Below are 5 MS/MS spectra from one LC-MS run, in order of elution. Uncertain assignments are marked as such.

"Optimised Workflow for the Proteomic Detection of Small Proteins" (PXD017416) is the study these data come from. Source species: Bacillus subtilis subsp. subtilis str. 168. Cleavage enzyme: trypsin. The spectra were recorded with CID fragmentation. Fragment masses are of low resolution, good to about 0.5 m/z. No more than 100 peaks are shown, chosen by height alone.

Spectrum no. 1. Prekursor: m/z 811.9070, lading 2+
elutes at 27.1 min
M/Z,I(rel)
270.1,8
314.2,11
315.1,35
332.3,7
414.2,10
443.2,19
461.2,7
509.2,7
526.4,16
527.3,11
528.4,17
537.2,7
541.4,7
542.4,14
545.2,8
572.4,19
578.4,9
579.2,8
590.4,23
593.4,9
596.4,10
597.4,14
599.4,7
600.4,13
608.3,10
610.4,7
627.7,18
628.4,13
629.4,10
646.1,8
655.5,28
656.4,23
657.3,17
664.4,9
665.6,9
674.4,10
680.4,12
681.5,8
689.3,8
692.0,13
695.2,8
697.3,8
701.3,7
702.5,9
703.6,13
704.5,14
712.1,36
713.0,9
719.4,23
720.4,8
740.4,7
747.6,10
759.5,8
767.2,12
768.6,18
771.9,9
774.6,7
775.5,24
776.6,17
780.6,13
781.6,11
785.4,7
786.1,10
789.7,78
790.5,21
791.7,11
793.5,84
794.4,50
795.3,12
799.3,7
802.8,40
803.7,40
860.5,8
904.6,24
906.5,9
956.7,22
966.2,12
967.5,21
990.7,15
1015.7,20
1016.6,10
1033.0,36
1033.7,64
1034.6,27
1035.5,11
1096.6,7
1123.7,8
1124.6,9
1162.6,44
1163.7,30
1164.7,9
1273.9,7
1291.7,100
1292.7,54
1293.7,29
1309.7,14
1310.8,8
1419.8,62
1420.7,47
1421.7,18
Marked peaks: 332.3 (y2 +QK(+57.02)) | 461.2 (y3 +E) | 590.4 (y4 +E) | 719.4 (y5 +E) | 967.5 (y7 +FT) | 1123.7 (y8 +R) | 1309.7 (y10 +GE) | 655.5 (y10^2) | 712.1 (y11^2 +I) | 768.6 (y12^2 +L) | 904.6 (b8) | 1033.7 (b9 +E) | 1162.6 (b10 +E) | 1291.7 (b11 +E) | 1419.8 (b12 +Q) | 572.4 (y4-H2O) | 701.3 (y5-H2O) | 759.5 (y12-H2O^2) | 785.4 (b7-H2O) | 1015.7 (b9-H2O) | 628.4 (a6) | 775.5 (a7) | 314.2 (b3 or y2-H2O) | 802.8 (precursor-H2O^2) | 720.4 (y5 iso1) | 1034.6 (b9 iso1) | 1163.7 (b10 iso1) | 1292.7 (b11 iso1) | 1310.8 (y10 iso1) | 1420.7 (b12 iso1)
ID: SLIGERFTEEEQK(+57.02) - moderate

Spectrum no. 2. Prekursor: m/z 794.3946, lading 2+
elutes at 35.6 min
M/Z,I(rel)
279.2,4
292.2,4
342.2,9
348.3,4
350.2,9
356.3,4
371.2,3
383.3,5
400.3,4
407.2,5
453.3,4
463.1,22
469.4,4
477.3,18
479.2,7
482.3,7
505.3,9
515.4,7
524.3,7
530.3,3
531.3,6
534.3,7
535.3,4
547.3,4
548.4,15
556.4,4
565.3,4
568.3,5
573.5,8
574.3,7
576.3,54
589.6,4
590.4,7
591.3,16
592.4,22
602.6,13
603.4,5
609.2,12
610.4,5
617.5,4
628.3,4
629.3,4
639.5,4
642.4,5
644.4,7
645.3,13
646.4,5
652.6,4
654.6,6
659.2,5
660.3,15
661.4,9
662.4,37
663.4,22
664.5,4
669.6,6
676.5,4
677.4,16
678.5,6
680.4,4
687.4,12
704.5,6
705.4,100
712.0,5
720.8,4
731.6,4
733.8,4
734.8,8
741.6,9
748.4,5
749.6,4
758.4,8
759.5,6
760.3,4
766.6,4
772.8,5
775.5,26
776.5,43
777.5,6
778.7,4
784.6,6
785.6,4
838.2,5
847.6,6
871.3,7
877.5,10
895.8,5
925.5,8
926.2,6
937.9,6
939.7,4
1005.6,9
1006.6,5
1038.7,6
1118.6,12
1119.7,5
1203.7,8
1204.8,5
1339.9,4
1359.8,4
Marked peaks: none
ID: no peptide assigned

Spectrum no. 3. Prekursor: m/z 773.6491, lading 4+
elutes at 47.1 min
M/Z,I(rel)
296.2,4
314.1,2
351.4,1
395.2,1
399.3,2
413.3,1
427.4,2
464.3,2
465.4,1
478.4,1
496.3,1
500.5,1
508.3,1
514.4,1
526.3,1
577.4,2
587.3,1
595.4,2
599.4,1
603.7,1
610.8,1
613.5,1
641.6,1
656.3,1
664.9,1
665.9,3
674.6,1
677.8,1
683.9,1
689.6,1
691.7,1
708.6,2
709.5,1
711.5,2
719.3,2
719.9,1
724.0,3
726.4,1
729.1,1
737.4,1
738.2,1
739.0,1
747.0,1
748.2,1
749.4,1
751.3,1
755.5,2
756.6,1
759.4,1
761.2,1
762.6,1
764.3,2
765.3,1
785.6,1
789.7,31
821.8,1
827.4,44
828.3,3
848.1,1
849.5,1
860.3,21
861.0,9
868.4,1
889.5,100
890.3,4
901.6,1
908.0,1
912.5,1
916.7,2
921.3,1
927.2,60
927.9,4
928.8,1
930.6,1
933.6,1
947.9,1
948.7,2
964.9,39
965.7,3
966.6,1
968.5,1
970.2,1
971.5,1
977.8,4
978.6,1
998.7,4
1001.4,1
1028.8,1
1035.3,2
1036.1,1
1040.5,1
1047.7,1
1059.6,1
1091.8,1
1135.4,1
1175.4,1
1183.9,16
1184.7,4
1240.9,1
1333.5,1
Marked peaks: 927.2 (y16^2) | 1183.9 (y21^2) | 789.7 (y21^3) | 860.3 (y23^3 +VI) | 964.9 (y26^3 +IIS) | 296.2 (b3-H2O) | 595.4 (b6-H2O) | 708.6 (b7-H2O) | 827.4 (y22^3 or b16-H2O^2) | 889.5 (y24^3 or y15-H2O^2) | 709.5 (b7-H2O iso1)
ID: VTIISVIPSIDTGVC(+57.02)DAQTRRFN(+0.98)EEAAK - very weak; else VTIISVIPSIDTGVC(+57.02)DAQTRR(+0.98)FNEEAAK - very weak; else VTIISVIPSIDTGVC(+57.02)DAQ(+0.98)TRRFNEEAAK - very weak; else VTIISVIPSIDTGVC(+57.02)DAQTR(+0.98)RFNEEAAK - very weak
The peaks do not settle the modification site.
Taxon: Bacillus subtilis

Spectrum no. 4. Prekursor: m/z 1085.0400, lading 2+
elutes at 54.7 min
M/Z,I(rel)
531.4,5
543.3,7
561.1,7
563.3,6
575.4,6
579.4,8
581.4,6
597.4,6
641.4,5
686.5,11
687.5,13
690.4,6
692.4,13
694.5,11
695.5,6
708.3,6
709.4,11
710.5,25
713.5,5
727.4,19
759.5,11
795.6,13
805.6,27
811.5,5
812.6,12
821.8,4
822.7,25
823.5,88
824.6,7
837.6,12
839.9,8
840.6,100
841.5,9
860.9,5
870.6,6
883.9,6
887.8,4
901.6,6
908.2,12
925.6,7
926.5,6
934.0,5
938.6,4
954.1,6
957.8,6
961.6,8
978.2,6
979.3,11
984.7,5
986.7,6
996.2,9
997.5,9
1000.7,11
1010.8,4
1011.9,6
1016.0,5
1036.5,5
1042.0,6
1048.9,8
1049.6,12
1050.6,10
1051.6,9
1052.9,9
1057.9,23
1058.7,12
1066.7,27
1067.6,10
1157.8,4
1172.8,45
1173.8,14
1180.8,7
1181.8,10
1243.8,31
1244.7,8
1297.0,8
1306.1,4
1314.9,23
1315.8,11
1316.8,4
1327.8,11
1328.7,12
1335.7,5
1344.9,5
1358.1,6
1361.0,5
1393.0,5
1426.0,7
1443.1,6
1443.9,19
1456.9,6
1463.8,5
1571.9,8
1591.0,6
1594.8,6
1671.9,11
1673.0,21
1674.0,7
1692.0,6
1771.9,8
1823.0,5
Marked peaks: 575.4 (y5) | 759.5 (y7 +AL) | 1000.7 (y9 +LQ) | 1172.8 (y11 +N(+0.98)G) | 1243.8 (y12 +A) | 1314.9 (y13 +A) | 1443.9 (y14 +Q(+0.98)) | 1591.0 (y15 +F) | 1692.0 (y16 +T) | 579.4 (b5) | 926.5 (b8 +FQ(+0.98)A) | 997.5 (b9 +A) | 1594.8 (b15) | 1823.0 (b17 +DI) | 870.6 (y8-NH3) | 708.3 (b6-H2O) | 709.4 (b6-NH3) | 1463.8 (b14-H2O) | 837.6 (y16-H2O^2 or b7-H2O) | 1173.8 (y11 iso1) | 1244.7 (y12 iso1) | 1315.8 (y13 iso1)
ID: EGYQTFQ(+0.98)AAN(+0.98)GLQALDIVTK - moderate; else EGYQ(+0.98)TFQAAN(+0.98)GLQALDIVTK - very weak
The peaks do not settle the modification site.
Taxon: Bacillus subtilis

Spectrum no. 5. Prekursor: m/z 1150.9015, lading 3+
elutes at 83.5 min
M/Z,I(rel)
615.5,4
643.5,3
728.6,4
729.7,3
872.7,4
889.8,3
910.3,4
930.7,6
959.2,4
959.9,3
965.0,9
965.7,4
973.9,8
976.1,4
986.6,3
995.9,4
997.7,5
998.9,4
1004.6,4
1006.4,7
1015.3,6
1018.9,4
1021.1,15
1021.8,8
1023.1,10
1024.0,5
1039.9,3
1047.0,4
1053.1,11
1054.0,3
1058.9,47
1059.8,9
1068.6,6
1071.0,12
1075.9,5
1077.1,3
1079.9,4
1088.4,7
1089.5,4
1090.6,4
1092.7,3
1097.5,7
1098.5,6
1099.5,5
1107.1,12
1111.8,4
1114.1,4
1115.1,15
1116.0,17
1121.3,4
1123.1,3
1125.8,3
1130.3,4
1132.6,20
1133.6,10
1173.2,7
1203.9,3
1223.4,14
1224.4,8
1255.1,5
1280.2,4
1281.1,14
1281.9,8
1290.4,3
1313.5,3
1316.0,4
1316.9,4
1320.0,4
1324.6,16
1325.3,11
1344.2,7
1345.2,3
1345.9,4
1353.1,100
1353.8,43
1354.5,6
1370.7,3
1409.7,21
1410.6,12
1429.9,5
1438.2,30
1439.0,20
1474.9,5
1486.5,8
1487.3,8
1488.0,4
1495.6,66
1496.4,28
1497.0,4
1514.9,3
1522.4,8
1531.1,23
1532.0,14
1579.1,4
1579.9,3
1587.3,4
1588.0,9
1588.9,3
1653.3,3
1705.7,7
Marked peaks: 1116.0 (y19^2) | 1223.4 (y21^2 +TD) | 1324.6 (y23^2 +SD) | 1353.1 (y24^2 +G) | 1409.7 (y25^2 +L) | 1438.2 (y26^2 +G) | 1495.6 (y27^2 +N) | 1531.1 (y28^2 +A) | 1021.1 (y28^3) | 1587.3 (y29^2 +L) | 1004.6 (b10) | 1588.0 (b29^2) | 965.0 (y16-H2O^2) | 1058.9 (y18^2 or y29^3)
ID: YLLANGLGSDTDIAVQDDIEEEESLDIVRQ(+0.98)K as its M+1 isotope - moderate; else YLLAN(+0.98)GLGSDTDIAVQDDIEEEESLDIVRQ(+0.98)K - very weak; else YLLAN(+0.98)GLGSDTDIAVQ(+0.98)DDIEEEESLDIVRQK - very weak
Taxon: Bacillus subtilis